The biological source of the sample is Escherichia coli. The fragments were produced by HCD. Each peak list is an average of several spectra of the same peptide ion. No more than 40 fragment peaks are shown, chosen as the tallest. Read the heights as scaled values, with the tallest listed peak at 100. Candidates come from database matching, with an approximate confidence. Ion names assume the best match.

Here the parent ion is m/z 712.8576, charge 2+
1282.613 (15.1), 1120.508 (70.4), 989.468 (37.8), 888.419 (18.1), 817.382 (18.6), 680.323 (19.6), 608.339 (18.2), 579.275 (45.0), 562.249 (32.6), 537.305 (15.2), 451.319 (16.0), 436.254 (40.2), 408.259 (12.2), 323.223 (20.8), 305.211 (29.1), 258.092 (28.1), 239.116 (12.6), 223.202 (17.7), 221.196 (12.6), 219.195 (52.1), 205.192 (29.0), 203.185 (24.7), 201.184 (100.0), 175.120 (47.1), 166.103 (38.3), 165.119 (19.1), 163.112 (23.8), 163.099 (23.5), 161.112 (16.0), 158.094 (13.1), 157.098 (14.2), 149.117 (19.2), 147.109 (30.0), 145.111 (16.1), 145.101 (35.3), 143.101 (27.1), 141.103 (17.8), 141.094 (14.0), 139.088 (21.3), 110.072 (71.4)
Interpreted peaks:
110.07 Imm-H
175.12 y1
579.28 y4
436.25 b1
989.47 y8
562.25 y4-NH3
305.21 cleaved tag
680.32 y5
817.38 y6
608.34 b3
888.42 y7
537.31 b2
158.09 y1-NH3
408.26 a1
Hits:
1. [+304.2054]-MTAHTPC[+57.0215]FR (prob. 99%)
Modified residues: an iTRAQ 8-plex tag on the N-terminus and carbamidomethylation on C7
Monoisotopic mass: 1423.7007 Da
Protein match: Serine--tRNA ligase (serS, P0A8L1)
Taxon: Escherichia coli
Order not shown by the fragments: P6-F8